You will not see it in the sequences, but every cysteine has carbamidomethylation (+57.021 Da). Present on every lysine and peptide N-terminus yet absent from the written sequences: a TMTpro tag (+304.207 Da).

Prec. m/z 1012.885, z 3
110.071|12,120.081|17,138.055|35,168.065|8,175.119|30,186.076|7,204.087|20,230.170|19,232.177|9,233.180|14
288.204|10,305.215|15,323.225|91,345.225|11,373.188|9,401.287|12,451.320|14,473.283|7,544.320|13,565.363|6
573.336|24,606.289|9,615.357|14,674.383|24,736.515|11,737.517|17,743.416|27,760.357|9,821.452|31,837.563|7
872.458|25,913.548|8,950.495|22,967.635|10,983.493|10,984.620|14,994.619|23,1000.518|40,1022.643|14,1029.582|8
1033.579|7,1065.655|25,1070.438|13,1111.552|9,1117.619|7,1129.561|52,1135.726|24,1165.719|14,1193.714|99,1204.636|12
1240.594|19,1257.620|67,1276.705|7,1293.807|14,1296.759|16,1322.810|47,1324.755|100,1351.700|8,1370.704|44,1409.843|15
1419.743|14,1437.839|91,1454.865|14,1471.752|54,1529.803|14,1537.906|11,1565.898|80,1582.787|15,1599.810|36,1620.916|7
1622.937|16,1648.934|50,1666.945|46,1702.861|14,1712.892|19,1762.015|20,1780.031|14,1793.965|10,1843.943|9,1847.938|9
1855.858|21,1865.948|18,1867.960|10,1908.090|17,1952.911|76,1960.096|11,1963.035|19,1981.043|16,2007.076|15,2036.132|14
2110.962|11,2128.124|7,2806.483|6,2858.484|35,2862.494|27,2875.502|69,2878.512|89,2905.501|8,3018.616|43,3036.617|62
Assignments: 175.12 y1+, 288.20 y2+, 345.23 y3+, 473.28 y4+, 544.32 y5+, 615.36 y6+, 743.42 y7+, 872.46 y8+, 1000.52 y9+, 1129.56 y10+, 1257.62 y11+, 1370.70 y12+, 1471.75 y13+, 1599.81 y14+, 1712.89 y15+, 1843.94 y16+, 737.52 b1+, 994.62 b3+, 1065.66 b4+, 1193.71 b5+, 1324.76 b6+, 1437.84 b7+, 1565.90 b8+, 1666.95 b9+, 1780.03 b10+, 1908.09 b11+, 983.49 y9-NH3+, 1111.55 y10-H2O+, 1240.59 y11-NH3+, 1582.79 y14-NH3+, 1648.93 b9-H2O+, 1762.02 b10-H2O+, 1165.72 a5+, 1296.76 a6+, 1409.84 a7+, 1537.91 a8+, 373.19 QML internal, 305.22 tag ion
Call: KEQAQMLQTLQEQEQAAQGLR - near certain
PTMs: only the fixed ones
Chemical formula: C116[13C]14H220N34[15N]4O42S
Bonds covered: 19 of 20
Protein: Nuclear mitotic apparatus protein 1 (Numa1, F1LW91)
Precursor neutral mass: 3035.633 Da

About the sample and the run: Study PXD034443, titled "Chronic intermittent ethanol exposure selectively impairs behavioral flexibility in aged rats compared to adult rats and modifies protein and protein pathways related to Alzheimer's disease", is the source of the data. The sample under study is from Rattus norvegicus. The proteins were cleaved with trypsin. Recorded on Q Exactive HF.